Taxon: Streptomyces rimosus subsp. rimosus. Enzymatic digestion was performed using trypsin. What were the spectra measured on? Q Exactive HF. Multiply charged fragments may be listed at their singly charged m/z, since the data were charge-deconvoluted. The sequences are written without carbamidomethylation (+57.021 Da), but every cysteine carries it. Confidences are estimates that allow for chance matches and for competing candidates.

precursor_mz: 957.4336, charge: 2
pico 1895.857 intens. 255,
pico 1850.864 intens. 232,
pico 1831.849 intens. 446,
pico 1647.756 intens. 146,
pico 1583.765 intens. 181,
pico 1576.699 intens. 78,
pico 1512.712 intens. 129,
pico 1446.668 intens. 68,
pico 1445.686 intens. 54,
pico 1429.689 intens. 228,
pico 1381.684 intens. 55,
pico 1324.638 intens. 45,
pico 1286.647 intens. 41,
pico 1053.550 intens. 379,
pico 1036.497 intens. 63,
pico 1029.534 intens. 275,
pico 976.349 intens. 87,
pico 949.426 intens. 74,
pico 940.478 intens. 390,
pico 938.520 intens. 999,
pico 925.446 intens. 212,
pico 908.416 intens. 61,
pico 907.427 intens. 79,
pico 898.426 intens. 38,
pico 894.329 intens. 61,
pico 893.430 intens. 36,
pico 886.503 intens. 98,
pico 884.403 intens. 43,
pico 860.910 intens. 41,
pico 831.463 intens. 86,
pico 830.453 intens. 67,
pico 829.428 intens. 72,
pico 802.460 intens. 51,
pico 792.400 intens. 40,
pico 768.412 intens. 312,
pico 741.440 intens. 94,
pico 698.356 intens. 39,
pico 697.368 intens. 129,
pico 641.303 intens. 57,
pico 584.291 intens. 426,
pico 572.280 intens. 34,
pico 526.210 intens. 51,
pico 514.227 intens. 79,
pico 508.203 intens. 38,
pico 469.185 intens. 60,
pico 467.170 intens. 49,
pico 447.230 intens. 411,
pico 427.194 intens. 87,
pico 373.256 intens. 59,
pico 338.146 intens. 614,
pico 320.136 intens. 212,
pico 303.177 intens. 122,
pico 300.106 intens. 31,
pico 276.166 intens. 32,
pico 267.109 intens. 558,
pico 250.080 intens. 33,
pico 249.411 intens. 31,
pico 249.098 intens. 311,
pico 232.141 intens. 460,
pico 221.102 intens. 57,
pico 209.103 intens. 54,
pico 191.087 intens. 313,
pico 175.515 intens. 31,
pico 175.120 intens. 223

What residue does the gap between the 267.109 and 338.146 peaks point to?
A difference of 71.037 is observed; it matches alanine (A), residue mass 71.037.

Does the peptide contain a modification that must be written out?
Yes (oxidation on M8 and deamidation on N9).

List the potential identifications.
EHAMGSTM[Oxidation]N[Deamidated]GIALHGNTR
Match confidence: 0.98

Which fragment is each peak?
- 175.12: y1+
- 276.17: y2+
- 447.23: y4+
- 584.29: y5+
- 697.37: y6+
- 768.41: y7+
- 938.52: y9+
- 1053.55: y10+
- 1445.69: y14+
- 1576.70: y15+
- 1647.76: y16+
- 267.11: b2+
- 338.15: b3+
- 469.19: b4+
- 526.21: b5+
- 976.35: b9+
- 1381.68: y14-CH4SO+
- 1583.77: y16-CH4SO+
- 884.40: y17-NH3++
- 249.10: b2-H2O+
- 320.14: b3-H2O+
- 508.20: b5-H2O+
- 209.10: int(HA)

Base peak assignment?
The signal at m/z 938.520 corresponds to y9+, namely the last 9 residues (GIALHGNTR), charge 1+.